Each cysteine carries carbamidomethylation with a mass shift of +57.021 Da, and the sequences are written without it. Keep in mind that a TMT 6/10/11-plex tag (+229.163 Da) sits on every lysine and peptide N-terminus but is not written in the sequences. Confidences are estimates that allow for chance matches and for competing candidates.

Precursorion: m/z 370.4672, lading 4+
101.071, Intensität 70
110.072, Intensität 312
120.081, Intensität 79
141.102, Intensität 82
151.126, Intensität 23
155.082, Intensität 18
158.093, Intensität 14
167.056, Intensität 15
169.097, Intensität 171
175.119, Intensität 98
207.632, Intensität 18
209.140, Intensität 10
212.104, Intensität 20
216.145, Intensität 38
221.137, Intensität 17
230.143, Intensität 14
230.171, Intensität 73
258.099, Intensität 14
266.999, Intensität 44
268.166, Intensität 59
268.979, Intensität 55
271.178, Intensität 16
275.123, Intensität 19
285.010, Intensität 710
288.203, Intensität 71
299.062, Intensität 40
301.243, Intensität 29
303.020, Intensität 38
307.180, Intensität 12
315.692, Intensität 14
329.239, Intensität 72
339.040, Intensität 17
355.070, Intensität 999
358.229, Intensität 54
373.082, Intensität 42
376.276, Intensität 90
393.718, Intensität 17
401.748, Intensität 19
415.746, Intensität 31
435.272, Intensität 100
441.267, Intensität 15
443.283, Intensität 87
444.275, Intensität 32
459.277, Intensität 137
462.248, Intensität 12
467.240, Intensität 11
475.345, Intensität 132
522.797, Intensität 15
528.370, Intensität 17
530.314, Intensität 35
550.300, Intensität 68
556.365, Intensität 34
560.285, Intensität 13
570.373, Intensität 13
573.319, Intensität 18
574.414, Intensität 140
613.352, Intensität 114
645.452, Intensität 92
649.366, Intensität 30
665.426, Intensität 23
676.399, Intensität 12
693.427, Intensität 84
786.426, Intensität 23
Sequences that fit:
* VNLHHVDFLR (prob. 99%)
Modifications: only the fixed ones | Molecular formula: C65[13C]4H108N19[15N]O16 | Share of listed intensity explained: 27% | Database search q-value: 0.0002 | Protein: Family with sequence similarity 83, member H (Fam83h, A0A0G2K8J4) | Residues: 417-426 | Protein's organism: Rattus norvegicus | Observed mass: 1477.840 Da
Peaks accounted for:
* 110.072 = H immonium
* 120.081 = F immonium
* 158.093 = y1-NH3
* 175.119 = y1
* 230.171 = cleaved tag
* 271.178 = y2-NH3
* 288.203 = y2
* 301.243 = a1
* 329.239 = b1
* 393.718 = y6²⁺
* 415.746 = b5²⁺
* 435.272 = y3
* 443.283 = b2
* 462.248 = y7²⁺
* 522.797 = b7²⁺
* 528.370 = a3
* 550.300 = y4
* 556.365 = b3
* 649.366 = y5
* 676.399 = b4-NH3
* 693.427 = b4
* 786.426 = y6

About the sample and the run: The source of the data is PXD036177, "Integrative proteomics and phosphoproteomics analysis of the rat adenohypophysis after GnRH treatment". The sample was taken from Rattus norvegicus. The sample: material: adenohypophysis; multiplexed conditions: negative control and GnRH (gonadorelin) treated. enzyme=trypsin. The measurements used Q Exactive HF as the mass spectrometer and HCD for fragmentation.